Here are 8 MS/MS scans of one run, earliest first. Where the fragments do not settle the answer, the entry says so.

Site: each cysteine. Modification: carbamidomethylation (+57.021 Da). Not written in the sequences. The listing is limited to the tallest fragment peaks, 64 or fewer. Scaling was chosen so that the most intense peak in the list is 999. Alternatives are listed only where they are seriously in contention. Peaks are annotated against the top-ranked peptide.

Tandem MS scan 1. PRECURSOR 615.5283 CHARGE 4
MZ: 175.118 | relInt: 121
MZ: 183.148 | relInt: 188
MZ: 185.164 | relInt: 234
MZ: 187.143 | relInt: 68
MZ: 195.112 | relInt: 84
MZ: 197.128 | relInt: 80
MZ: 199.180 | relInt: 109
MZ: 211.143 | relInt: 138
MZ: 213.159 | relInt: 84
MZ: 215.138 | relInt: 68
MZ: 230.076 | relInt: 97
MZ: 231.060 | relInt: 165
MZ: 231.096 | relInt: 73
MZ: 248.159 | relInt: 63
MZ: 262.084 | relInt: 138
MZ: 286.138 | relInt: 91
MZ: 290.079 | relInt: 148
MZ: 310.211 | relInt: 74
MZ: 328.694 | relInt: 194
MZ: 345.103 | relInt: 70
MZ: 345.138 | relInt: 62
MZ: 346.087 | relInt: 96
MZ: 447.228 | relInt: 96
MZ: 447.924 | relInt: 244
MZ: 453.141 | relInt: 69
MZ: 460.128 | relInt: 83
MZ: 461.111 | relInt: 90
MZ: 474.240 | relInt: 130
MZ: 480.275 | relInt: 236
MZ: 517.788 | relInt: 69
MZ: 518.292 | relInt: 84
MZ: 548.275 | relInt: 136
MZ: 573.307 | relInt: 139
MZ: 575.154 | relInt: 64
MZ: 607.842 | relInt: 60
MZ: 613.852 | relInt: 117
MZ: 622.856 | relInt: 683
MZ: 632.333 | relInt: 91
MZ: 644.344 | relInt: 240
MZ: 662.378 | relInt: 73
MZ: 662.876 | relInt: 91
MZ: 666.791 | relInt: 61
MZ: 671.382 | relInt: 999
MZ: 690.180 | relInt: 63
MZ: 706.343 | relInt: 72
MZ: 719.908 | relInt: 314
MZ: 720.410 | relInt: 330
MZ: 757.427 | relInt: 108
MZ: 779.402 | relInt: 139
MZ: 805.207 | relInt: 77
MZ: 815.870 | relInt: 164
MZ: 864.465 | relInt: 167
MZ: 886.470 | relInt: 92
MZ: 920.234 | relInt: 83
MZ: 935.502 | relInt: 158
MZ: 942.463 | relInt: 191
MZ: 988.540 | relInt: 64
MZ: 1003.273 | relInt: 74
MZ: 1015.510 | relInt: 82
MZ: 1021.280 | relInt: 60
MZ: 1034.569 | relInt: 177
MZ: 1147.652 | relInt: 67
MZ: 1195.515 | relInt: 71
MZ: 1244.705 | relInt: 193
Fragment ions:
- 248.159: y_2+ +TK
- 864.465: y_7+
- 935.502: y_8+ +A
- 1034.569: y_9+ +V
- 517.788: y_9++
- 1147.652: y_10+ +I
- 1244.705: y_11+ +P
- 622.856: y_11++
- 671.382: y_12++ +P
- 447.924: y_12+++
- 719.908: y_13++ +P
- 480.275: y_13+++
- 230.076: b_3+ +GGD
- 345.103: b_4+ +D
- 460.128: b_5+ +D
- 575.154: b_6+ +D
- 690.180: b_7+ +D
- 805.207: b_8+ +D
- 920.234: b_9+ +D
- 1021.280: b_10+ +T
- 613.852: y_11-H2O++
- 662.378: y_12-H2O++
- 1003.273: b_10-H2O+
- 183.148: int(PI-CO)
- 185.164: int(IV-CO)
- 195.112: int(PP)
- 211.143: int(PI)
- 213.159: int(IV)
- 231.060: int(DD)
- 310.211: int(PIV)
- 346.087: int(DDD)
- 461.111: int(DDDD)
- 518.292: y_9++ isotope
- 662.876: y_12-H2O++ isotope
- 720.410: y_13++ isotope
Matches:
1. GGDDDDDDDTPPPIVAPRPEHTK - 99%
Chemical formula: C102H155N29O42; Share of listed intensity explained: 65%; Bonds covered: 15 of 22; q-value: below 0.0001; Protein: non-specific serine/threonine protein kinase (PAK2, A0A671VCP9); Position in protein: 176-198; Protein's organism: Sparus aurata

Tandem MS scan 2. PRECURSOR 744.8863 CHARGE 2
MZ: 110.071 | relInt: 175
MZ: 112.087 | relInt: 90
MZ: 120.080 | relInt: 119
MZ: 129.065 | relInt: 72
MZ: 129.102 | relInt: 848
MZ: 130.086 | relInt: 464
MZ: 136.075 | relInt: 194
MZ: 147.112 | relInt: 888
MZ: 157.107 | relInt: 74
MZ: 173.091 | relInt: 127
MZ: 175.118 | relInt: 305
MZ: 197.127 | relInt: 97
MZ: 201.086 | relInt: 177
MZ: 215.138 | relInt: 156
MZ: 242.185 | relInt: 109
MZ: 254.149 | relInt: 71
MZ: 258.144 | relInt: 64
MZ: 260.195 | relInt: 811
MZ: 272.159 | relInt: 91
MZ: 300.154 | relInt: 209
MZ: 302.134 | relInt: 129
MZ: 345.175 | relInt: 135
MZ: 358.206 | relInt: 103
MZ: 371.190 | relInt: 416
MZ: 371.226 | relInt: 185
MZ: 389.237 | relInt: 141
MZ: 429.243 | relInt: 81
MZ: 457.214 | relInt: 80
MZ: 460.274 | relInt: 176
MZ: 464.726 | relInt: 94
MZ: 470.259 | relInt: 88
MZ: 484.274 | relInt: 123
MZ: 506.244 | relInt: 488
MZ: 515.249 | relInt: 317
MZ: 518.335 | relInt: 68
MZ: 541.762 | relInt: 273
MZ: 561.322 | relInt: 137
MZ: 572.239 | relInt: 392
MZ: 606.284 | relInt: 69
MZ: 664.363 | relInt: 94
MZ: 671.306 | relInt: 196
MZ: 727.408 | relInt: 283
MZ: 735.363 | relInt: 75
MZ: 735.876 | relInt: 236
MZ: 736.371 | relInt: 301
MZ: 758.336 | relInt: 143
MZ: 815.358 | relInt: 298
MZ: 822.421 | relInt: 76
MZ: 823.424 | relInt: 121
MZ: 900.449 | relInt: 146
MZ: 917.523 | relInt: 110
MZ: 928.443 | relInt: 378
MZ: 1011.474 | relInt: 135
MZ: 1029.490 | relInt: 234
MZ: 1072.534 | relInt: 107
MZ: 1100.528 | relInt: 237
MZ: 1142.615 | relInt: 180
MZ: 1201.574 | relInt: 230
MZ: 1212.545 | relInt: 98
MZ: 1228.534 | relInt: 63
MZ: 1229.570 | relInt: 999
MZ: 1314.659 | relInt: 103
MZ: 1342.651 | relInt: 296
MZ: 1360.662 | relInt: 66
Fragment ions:
- 147.112: y_1+ +K
- 260.195: y_2+ +L
- 389.237: y_3+ +E
- 460.274: y_4+ +A
- 561.322: y_5+ +T
- 917.523: y_9+
- 457.214: b_4+
- 572.239: b_5+ +D
- 671.306: b_6+ +V
- 758.336: b_7+ +S
- 815.358: b_8+ +G
- 928.443: b_9+ +L
- 464.726: b_9++
- 1029.490: b_10+ +T
- 515.249: b_10++
- 1100.528: b_11+ +A
- 1229.570: b_12+ +E
- 1342.651: b_13+ +L
- 129.102: y_1-H2O+
- 130.086: y_1-NH3+
- 242.185: y_2-H2O+
- 371.226: y_3-H2O+
- 1011.474: b_10-H2O+
- 506.244: b_10-H2O++
- 541.762: b_11-H2O++
- 1212.545: b_12-NH3+
- 606.284: b_12-H2O++
- 900.449: a_9+
- 1072.534: a_11+
- 1201.574: a_12+
- 1314.659: a_13+
- 735.876: precursor-H2O++
- 736.371: precursor-NH3++
- 173.091: int(TA)
- 197.127: int(LT-H2O)
- 201.086: int(AE)
- 215.138: int(LT)
- 254.149: int(GLT-H2O)
- 258.144: int(SGL)
- 272.159: int(GLT)
- 302.134: int(DVS)
- 112.087: R-NH3 immonium
Matches:
1. RNGEDVSGLTAELK - 99%
Chemical formula: C61H105N19O24; Share of listed intensity explained: 77%; Bonds covered: 10 of 13; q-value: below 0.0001; Protein: Glutathione S-transferase omega (GSTO1, A0A671WJM6); Position in protein: 133-146; Protein's organism: Sparus aurata

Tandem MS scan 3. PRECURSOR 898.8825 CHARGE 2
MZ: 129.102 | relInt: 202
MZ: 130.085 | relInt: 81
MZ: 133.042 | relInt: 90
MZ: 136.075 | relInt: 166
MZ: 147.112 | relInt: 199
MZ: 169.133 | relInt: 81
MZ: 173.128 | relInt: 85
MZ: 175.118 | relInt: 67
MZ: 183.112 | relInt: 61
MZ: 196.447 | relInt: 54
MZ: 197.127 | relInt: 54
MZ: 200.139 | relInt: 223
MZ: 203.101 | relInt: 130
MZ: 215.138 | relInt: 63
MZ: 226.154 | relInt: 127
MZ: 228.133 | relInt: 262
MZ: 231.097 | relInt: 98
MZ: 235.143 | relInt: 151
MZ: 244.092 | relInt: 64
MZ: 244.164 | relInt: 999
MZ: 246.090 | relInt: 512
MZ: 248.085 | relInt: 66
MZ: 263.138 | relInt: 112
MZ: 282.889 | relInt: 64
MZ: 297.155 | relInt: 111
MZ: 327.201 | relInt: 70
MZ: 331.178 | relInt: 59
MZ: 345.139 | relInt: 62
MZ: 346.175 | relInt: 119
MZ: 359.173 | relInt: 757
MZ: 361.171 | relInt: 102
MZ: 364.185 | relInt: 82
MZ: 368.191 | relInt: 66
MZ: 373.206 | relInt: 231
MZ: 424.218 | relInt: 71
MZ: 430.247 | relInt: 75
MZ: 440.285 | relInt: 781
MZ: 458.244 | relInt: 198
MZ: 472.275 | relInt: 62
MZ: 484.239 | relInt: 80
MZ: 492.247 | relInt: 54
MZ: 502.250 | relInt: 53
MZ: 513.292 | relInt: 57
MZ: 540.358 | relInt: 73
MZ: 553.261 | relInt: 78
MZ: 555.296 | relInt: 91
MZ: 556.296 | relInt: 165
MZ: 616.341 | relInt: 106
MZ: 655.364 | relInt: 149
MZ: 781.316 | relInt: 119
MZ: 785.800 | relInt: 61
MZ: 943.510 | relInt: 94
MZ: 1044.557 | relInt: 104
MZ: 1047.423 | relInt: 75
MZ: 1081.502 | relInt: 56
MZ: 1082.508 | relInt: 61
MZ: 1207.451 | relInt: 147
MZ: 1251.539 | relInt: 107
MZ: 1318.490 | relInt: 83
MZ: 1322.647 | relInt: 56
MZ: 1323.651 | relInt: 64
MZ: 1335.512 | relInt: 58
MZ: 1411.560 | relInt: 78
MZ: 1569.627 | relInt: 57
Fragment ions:
- 147.112: y_1+ +K
- 492.247: y_4+ +DMV
- 781.316: y_6+ +CE
- 1251.539: y_11+
- 1411.560: y_12+ +C
- 1569.627: y_14+ +SA
- 228.133: b_2+ +NL
- 129.102: y_1-H2O+
- 130.085: y_1-NH3+
- 297.155: b_3-H2O+
- 368.191: b_4-H2O+
- 200.139: a_2+
- 133.042: C(cam) immonium
Matches:
1. NLSACGGQEVCEDMVK - 90%
Chemical formula: C70H117N21O28S3; Share of listed intensity explained: 18%; Bonds covered: 6 of 15; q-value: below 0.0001; Protein: HEAT repeat containing 3 (HEATR3, A0A671X797); Position in protein: 106-121; Protein's organism: Sparus aurata

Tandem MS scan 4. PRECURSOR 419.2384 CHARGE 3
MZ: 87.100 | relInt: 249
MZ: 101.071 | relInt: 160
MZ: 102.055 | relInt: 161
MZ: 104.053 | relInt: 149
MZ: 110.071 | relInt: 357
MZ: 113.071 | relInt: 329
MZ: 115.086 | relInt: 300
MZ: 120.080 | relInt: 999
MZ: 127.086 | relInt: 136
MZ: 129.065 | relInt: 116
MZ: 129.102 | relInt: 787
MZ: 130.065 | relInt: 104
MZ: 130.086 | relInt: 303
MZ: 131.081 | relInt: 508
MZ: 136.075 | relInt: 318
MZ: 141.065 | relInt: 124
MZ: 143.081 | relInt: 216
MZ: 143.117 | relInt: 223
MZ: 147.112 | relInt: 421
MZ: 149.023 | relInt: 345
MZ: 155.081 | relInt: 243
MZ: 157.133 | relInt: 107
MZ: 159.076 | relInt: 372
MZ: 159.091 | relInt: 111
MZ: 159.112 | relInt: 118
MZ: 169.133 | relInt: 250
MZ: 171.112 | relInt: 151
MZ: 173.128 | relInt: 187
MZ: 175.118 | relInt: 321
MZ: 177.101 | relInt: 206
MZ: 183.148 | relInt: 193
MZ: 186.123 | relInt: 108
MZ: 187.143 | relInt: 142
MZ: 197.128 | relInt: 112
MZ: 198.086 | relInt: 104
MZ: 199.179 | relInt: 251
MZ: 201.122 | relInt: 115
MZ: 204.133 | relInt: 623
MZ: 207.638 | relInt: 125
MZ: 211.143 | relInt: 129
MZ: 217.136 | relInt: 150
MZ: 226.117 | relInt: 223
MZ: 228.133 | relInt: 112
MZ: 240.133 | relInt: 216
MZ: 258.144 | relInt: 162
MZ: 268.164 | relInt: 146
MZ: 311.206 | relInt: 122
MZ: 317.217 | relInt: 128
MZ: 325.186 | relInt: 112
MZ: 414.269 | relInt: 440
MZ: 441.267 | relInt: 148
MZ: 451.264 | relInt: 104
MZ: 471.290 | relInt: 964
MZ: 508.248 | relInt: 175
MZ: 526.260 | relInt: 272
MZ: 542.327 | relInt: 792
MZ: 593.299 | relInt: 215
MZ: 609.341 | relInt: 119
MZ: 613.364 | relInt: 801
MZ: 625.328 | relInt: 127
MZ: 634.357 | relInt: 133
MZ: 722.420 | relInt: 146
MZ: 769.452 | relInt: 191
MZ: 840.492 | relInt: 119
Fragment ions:
- 147.112: y_1+ +K
- 204.133: y_2+ +G
- 317.217: y_3+ +L
- 159.112: y_3++
- 414.269: y_4+ +P
- 207.638: y_4++
- 471.290: y_5+ +G
- 542.327: y_6+ +A
- 613.364: y_7+ +A
- 769.452: y_9+ +GV
- 840.492: y_10+ +A
- 159.076: b_2+ +GT
- 129.102: y_1-H2O+
- 130.086: y_1-NH3+
- 186.123: y_2-H2O+
- 141.065: b_2-H2O+
- 198.086: b_3-H2O+
- 526.260: b_7-H2O+
- 625.328: b_8-H2O+
- 131.081: a_2+
- 226.117: int(AGP)
- 228.133: int(AGV)
- 240.133: int(GSI-H2O)
- 258.144: int(GSI)
- 268.164: int(GPL)
- 325.186: int(GPLG)
Matches:
1. GTGSIAGVAAGPLGK - 99%
Chemical formula: C54H94N16O18; Share of listed intensity explained: 51%; Bonds covered: 10 of 14; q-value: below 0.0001; Protein: Desmoplakin b (LOC115591463, A0A671W225); Protein's organism: Sparus aurata

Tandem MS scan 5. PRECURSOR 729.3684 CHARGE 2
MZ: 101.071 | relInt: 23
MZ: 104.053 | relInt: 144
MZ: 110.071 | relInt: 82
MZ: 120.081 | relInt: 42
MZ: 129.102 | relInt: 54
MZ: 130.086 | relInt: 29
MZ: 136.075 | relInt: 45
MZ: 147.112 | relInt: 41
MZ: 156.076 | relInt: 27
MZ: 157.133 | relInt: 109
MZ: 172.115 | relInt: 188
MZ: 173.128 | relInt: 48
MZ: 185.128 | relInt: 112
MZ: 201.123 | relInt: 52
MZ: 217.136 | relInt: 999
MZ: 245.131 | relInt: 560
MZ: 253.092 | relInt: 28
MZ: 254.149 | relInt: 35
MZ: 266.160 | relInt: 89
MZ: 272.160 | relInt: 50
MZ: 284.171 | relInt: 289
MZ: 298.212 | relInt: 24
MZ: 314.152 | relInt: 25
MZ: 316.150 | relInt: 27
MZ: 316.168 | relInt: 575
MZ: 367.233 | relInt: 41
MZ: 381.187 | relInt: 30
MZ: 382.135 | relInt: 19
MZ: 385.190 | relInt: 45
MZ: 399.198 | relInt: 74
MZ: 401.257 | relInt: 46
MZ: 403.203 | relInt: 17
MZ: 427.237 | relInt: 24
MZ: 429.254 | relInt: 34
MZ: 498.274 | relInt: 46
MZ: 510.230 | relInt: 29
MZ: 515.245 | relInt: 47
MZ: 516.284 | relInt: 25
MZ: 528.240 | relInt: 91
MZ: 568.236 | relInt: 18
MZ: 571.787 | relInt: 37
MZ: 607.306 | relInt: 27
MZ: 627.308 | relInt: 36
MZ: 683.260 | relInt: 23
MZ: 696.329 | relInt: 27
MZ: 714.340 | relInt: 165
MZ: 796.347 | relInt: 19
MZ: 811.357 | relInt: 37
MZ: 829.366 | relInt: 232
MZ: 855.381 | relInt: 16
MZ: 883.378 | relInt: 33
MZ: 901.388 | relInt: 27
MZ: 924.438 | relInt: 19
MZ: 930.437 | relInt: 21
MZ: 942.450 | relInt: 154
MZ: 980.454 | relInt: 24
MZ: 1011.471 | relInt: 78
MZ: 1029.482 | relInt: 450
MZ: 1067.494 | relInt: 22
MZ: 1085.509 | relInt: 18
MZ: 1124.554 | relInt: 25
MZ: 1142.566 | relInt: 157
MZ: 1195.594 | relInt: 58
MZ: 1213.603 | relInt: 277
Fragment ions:
- 147.112: y_1+ +K
- 284.171: y_2+ +H
- 399.198: y_3+ +D
- 528.240: y_4+ +E
- 627.308: y_5+ +V
- 714.340: y_6+ +S
- 829.366: y_7+ +D
- 942.450: y_8+ +I
- 1029.482: y_9+ +S
- 515.245: y_9++
- 1142.566: y_10+ +L
- 571.787: y_10++
- 1213.603: y_11+ +A
- 607.306: y_11++
- 245.131: b_2+ +MI
- 316.168: b_3+ +A
- 429.254: b_4+ +L
- 516.284: b_5+ +S
- 129.102: y_1-H2O+
- 130.086: y_1-NH3+
- 266.160: y_2-H2O+
- 381.187: y_3-H2O+
- 510.230: y_4-H2O+
- 696.329: y_6-H2O+
- 811.357: y_7-H2O+
- 924.438: y_8-H2O+
- 1011.471: y_9-H2O+
- 1124.554: y_10-H2O+
- 1195.594: y_11-H2O+
- 498.274: b_5-H2O+
- 217.136: a_2+
- 401.257: a_4+
- 157.133: int(IA-CO)
- 173.128: int(LS-CO)
- 185.128: int(IA)
- 201.123: int(LS)
- 253.092: int(DH)
- 254.149: int(ALS-H2O)
- 272.160: int(ALS)
- 298.212: int(IAL)
- 316.150: int(SID)
- 382.135: int(EDH)
- 104.053: M immonium
- 110.071: H immonium
Matches:
1. MIALSIDSVEDHK - 99%
Chemical formula: C62H104N16O22S; Share of listed intensity explained: 89%; Bonds covered: 11 of 12; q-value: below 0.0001; Protein: Peroxiredoxin-6 (prdx6, A0A671V7L5); Position in protein: 67-79; Protein's organism: Sparus aurata

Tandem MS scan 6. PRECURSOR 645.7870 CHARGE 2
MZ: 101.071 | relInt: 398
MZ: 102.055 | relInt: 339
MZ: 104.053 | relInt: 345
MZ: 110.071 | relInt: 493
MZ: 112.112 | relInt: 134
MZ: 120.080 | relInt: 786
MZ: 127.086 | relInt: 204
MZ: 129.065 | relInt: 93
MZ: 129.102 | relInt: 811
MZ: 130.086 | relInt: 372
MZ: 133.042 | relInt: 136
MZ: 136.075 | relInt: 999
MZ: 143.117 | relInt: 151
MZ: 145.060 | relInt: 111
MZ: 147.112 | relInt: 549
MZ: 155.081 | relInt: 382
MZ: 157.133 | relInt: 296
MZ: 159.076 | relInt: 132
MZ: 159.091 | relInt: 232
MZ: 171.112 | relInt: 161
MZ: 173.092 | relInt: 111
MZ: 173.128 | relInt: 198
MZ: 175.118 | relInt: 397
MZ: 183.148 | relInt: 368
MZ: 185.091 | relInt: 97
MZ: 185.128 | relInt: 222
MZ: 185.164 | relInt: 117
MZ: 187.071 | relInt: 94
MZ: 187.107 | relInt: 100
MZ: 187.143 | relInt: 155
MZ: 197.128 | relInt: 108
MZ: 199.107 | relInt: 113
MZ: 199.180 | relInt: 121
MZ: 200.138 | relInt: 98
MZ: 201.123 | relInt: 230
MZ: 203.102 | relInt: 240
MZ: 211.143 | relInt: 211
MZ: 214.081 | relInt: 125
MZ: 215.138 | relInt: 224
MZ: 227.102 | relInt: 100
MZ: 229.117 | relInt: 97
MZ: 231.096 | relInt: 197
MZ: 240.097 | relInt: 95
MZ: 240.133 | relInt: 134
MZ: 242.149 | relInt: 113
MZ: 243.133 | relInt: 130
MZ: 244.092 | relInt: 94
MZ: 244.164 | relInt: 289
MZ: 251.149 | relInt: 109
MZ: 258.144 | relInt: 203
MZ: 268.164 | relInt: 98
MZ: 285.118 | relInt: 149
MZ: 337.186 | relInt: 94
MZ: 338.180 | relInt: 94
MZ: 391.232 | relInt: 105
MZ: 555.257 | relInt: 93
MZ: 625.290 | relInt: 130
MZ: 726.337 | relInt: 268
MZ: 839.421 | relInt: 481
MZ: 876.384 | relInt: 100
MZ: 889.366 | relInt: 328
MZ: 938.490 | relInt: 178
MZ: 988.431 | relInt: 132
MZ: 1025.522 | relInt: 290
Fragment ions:
- 175.118: y_1+ +R
- 889.366: y_6+
- 988.431: y_7+ +V
- 145.060: b_2+ +SG
- 214.081: b_3-H2O+
- 285.118: b_4-H2O+
- 102.055: E immonium
- 104.053: M immonium
- 120.080: F immonium
- 133.042: C(cam) immonium
Matches:
1. SGSAVCEFFMR - 75%

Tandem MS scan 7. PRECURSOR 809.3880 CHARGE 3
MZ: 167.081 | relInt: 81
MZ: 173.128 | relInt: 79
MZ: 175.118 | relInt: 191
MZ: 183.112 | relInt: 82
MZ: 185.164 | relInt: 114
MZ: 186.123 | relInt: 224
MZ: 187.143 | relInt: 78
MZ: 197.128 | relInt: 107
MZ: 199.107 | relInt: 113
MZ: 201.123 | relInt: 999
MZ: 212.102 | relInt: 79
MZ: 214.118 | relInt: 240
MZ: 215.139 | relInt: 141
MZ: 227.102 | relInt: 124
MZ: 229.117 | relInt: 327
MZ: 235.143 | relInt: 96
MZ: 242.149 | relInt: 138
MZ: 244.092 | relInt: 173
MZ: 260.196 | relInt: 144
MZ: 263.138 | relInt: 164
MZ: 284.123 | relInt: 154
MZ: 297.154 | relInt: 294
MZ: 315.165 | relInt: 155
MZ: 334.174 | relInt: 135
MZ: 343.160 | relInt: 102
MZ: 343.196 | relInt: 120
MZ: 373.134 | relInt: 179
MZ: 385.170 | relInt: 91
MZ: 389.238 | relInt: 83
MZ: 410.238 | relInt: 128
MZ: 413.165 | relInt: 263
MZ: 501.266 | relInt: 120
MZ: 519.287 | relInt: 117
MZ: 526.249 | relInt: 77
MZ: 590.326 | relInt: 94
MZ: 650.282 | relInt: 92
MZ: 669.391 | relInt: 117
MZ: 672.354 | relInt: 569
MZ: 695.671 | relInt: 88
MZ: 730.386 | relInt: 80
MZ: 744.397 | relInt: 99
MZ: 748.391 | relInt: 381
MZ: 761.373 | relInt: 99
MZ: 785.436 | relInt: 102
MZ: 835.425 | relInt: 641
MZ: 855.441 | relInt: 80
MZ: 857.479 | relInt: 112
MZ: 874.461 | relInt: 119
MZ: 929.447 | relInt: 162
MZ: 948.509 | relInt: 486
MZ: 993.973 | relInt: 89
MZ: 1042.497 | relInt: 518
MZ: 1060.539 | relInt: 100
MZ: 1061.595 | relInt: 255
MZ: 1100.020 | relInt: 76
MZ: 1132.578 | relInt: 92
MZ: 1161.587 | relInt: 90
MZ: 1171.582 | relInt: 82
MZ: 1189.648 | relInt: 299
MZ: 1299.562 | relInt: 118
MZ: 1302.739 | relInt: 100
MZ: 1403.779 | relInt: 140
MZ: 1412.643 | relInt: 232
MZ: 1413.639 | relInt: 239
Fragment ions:
- 260.196: y_2+ +IK
- 389.238: y_3+ +E
- 672.354: y_6+ +PAD
- 785.436: y_7+ +L
- 929.447: y_15++
- 993.973: y_16++ +E
- 1042.497: y_17++ +P
- 229.117: b_2+ +DL
- 343.160: b_3+ +N
- 501.266: y_9-H2O++
- 201.123: a_2+
- 315.165: a_3+
- 284.123: int(PAD)
- 413.165: int(PADE)
- 526.249: int(PADEI)
Matches:
1. DLNPEYNERFEYALPADEIK - 90%
Chemical formula: C109H160N26O37; Share of listed intensity explained: 34%; Bonds covered: 8 of 19; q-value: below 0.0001; Protein: Extended synaptotagmin 1 (ESYT1, A0A671Y6R8); Position in protein: 1769-1788; Protein's organism: Sparus aurata
Likely co-fragmented peptide: NVTLQLLSGTAGSSLR, 2+, precursor 808.95. Ions: y_1+ 175.118, b_2+ 214.118, y_5+ 519.287, y_6+ 590.326, b_6+ 669.391, y_8+ 748.391, y_9+ 835.425, y_10+ 948.509, y_11+ 1061.595, y_12+ 1189.648, y_13+ 1302.739, y_14+ 1403.779

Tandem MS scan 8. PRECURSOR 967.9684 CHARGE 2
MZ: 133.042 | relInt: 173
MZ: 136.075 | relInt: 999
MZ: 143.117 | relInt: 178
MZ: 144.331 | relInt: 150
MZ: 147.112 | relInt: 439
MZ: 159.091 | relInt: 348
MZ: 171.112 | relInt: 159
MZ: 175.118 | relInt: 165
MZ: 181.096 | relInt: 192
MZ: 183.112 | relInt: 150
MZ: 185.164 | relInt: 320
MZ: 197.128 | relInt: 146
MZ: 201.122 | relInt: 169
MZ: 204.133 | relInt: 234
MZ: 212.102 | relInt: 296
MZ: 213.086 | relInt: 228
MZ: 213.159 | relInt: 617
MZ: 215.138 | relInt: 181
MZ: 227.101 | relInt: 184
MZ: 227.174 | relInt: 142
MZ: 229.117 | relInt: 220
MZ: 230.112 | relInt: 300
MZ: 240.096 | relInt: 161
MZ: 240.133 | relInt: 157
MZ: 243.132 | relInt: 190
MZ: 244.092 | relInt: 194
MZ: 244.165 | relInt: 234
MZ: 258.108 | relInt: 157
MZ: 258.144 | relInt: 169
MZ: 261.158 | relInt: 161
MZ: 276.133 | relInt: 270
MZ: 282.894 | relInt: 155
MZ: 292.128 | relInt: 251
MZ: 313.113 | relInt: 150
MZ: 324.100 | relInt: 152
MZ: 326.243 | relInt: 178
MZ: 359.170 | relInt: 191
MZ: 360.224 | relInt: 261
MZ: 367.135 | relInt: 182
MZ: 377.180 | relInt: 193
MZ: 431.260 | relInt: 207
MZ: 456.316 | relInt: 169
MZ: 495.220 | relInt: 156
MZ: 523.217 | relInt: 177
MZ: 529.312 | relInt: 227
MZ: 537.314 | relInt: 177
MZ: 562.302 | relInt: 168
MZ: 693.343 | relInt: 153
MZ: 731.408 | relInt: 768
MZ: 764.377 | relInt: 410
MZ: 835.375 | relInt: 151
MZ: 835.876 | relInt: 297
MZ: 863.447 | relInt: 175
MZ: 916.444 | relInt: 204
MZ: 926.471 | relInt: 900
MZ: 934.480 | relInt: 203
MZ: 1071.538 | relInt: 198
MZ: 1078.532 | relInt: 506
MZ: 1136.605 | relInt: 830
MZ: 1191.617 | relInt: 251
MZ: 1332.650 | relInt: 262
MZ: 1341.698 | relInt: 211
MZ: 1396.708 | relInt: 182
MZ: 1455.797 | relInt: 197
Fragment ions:
- 147.112: y_1+ +K
- 204.133: y_2+ +G
- 360.224: y_4+ +GV
- 431.260: y_5+ +A
- 562.302: y_6+ +M
- 693.343: y_7+ +M
- 764.377: y_8+ +A
- 863.447: y_9+ +V
- 934.480: y_10+ +A
- 1078.532: y_12+ +GS
- 1191.617: y_13+ +L
- 171.112: b_2+ +GI
- 143.117: a_2+
- 240.133: int(LGS-H2O)
- 258.144: int(LGS)
Matches:
1. GIGGSEQDLGSAVAMMAGVGK - 99%
Chemical formula: C79H135N23O29S2; Share of listed intensity explained: 22%; Bonds covered: 12 of 20; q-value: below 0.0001; Protein: Copper chaperone for superoxide dismutase (CCS, A0A671VKF1); Position in protein: 72-92; Protein's organism: Sparus aurata
Likely co-fragmented peptide: QTFYCVPIPGENPWVK, 2+, precursor 967.98. Ions: b_2+ 230.112, b_3+ 377.180, y_4+ 529.312, y_8+ 926.471, y_10+ 1136.605

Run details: The specimen is from Sparus aurata. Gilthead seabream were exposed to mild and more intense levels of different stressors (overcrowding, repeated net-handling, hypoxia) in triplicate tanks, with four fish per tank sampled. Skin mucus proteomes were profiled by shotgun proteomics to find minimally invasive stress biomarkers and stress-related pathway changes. Digestion enzyme: trypsin. MS used: Q Exactive.